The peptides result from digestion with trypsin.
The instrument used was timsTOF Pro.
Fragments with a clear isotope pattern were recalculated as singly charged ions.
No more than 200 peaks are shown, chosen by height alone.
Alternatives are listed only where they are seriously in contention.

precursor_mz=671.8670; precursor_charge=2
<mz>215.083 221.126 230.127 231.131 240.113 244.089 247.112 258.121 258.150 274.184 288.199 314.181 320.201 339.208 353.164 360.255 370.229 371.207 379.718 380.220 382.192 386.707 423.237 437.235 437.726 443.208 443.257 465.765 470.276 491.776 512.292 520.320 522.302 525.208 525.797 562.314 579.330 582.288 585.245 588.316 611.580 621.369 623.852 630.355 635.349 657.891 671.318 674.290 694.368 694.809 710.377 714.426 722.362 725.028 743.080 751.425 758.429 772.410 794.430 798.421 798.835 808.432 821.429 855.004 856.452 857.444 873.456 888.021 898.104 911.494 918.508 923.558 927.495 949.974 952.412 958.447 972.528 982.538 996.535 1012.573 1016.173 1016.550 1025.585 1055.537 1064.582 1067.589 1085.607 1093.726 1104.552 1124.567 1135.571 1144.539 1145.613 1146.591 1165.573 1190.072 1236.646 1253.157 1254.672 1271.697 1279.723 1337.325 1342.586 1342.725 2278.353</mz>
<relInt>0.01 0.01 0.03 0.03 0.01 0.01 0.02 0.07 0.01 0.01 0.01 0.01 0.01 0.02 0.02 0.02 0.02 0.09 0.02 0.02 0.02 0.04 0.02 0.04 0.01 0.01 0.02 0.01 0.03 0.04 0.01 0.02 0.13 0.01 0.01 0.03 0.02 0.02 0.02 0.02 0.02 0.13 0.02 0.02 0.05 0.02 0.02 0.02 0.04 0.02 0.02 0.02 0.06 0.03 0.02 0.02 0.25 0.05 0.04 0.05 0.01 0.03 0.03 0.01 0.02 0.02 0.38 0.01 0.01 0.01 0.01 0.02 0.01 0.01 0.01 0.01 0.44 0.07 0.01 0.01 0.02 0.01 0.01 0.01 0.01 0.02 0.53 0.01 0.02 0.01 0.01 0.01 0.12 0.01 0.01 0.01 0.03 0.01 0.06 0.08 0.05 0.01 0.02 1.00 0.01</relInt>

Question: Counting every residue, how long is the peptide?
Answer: A total of 11 residues.

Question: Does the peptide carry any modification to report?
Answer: The answer is no.

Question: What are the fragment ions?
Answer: 230.127 a2; 240.113 b2-H2O; 258.121 b2; 288.199 y2; 371.207 b3; 379.718 y6++; 437.235 y7++; 470.276 b4; 522.302 y4; 621.369 y5; 694.368 a6; 722.362 b6; 758.429 y6; 821.429 b7; 873.456 y7; 972.528 y8; 1055.537 b9; 1067.589 y9-H2O; 1085.607 y9; 1254.672 y10-NH3; 1271.697 y10; 1342.725 parent

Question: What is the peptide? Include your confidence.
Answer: AWLVDHVYAIR
How sure: 99%